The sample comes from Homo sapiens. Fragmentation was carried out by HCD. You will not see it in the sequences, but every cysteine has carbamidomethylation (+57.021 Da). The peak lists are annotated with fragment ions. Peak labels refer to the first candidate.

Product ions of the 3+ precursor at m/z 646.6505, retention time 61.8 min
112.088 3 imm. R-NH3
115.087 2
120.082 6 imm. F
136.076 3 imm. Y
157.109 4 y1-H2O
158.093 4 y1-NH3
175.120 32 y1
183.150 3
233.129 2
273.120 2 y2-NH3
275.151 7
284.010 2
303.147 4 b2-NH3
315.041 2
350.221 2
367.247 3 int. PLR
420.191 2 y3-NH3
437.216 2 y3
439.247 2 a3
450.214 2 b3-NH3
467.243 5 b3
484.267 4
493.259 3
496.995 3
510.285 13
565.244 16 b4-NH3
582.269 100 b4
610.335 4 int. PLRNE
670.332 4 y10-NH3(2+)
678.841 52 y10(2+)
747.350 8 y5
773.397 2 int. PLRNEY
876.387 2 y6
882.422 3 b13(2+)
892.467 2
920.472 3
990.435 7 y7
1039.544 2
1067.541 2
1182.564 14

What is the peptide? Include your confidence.
RYFDPLRNEYFFDR [near certain]